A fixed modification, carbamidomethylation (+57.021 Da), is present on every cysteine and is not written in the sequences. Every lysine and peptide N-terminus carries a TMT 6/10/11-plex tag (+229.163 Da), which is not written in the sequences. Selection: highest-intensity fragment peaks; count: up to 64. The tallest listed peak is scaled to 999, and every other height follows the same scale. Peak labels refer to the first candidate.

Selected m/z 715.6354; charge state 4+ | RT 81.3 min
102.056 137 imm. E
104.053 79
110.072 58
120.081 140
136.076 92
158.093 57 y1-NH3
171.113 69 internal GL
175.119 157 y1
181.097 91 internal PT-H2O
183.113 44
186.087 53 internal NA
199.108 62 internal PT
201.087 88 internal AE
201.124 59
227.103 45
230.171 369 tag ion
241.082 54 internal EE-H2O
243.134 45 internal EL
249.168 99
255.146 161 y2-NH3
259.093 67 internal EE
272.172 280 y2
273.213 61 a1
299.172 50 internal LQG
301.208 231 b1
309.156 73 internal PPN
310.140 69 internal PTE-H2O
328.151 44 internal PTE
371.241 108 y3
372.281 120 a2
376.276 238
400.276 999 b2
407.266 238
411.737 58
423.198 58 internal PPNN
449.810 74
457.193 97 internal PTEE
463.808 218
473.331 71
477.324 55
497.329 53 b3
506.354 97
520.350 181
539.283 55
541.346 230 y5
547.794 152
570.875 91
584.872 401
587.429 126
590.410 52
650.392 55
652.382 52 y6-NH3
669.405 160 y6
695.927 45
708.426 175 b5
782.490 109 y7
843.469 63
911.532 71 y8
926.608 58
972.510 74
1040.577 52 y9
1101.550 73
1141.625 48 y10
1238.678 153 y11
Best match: AVPPNNSNAAEVDLPTEELQGLVPR - 99%
Modifications: only the fixed ones | Elemental formula: C121[13C]4H204N33[15N]O42 | Explained intensity: 60% | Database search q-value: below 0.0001 | Observed mass: 2858.512 Da

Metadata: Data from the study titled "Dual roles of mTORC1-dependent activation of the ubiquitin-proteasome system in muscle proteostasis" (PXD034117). Taxonomy: Mus musculus. Sample conditions: material: skeletal muscle. Protease for the digest: trypsin. MS used: Q Exactive HF.